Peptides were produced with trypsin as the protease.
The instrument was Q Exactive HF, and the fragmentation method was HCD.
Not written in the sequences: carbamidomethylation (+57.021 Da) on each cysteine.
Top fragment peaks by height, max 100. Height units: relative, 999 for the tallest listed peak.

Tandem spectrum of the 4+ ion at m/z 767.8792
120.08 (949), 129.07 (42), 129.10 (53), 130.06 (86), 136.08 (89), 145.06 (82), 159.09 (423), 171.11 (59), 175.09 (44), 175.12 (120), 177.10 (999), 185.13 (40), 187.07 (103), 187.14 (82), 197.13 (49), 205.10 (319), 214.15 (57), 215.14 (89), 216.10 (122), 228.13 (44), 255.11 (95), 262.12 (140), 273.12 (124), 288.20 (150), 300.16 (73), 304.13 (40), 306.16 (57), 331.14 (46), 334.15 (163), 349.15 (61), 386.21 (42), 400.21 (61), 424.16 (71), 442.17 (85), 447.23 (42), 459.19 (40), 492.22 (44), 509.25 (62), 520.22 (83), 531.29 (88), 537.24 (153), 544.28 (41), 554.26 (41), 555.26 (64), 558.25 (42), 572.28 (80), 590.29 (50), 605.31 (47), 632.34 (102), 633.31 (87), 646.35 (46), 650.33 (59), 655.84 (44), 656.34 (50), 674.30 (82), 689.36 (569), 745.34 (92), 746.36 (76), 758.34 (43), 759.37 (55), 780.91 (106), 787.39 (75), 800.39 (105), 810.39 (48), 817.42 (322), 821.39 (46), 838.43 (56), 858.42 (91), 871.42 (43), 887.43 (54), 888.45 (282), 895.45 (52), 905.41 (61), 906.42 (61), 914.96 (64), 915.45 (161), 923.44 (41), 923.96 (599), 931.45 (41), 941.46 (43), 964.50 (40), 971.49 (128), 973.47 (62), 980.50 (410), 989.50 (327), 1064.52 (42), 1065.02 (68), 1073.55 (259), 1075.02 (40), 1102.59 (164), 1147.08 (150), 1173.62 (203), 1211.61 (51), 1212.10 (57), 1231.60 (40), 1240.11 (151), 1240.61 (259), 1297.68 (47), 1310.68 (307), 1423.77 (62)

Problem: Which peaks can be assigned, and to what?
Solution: 175.12 y1 +R, 288.20 y2 +L, 531.29 y4 +NE, 632.34 y5 +T, 689.36 y6 +G, 817.42 y7 +Q, 888.45 y8 +A, 989.50 y9 +T, 1102.59 y10 +L, 1173.62 y11 +A, 1310.68 y12 +H, 655.84 y12++, 1423.77 y13 +I, 780.91 y14++ +H, 838.43 y15++ +D, 895.45 y16++ +N, 923.96 y17++ +G, 980.50 y18++ +L, 1073.55 y19++ +W, 1147.08 y20++ +F, 1240.11 y22++ +GE, 205.10 b2 +GF, 262.12 b3 +G, 349.15 b4 +S, 590.29 b6 +QL, 800.39 y7-NH3, 400.21 y7-H2O++, 871.42 y8-NH3, 971.49 y9-H2O, 914.96 y17-H2O++, 915.45 y17-NH3++, 1065.02 y19-NH3++, 1231.60 y22-NH3++, 331.14 b4-H2O, 572.28 b6-H2O, 758.34 b8-H2O, 905.41 b9-H2O, 177.10 a2, 145.06 int GS, 171.11 int LG, 185.13 int AL, 187.07 int GE, 187.14 int LT-CO, 197.13 int LT-H2O, 215.14 int LT, 216.10 int SQ, 255.11 int GSQ-H2O, 273.12 int GSQ, 300.16 int LGE, 386.21 int GSQL, 424.16 int GNDH, 520.22 int GEFW, 120.08 immonium F, 159.09 immonium W, 656.34 y12++ isotope, 1240.61 y22++ isotope

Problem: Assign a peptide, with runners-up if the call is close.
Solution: GFGSQLGEFWLGNDHIHALTAQGTNELR 99%

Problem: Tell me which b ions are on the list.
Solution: b2, b3, b4 and b6.

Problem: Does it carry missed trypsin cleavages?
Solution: None present.